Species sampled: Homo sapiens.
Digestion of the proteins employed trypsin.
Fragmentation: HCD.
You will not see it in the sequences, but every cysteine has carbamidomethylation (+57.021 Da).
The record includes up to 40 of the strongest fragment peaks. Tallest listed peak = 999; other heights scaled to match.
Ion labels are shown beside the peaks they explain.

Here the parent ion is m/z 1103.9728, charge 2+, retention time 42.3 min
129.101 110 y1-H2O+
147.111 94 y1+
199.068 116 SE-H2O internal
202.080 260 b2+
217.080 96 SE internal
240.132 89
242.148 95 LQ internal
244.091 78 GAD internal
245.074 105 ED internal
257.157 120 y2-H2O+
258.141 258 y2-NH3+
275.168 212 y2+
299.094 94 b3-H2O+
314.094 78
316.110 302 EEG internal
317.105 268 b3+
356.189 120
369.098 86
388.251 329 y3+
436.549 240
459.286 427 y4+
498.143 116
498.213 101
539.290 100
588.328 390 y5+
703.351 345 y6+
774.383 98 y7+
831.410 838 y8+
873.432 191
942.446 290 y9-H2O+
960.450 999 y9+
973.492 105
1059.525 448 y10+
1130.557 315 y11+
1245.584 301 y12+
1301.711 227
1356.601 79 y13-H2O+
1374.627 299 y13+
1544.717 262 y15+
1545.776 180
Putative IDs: {"SNDSEEGLEDAVEGADEALQK with an M+1 precursor": 0.90}
Mods: none
Elemental formula: C88H140N24O42
Calculated monoisotopic mass: 2204.9557 Da
Matched intensity: 82%
Source protein: T-complex protein 11-like protein 1 (TCP11L1, Q9NUJ3)
Order taken from the database: S1-N2, S4-E6, G7-L8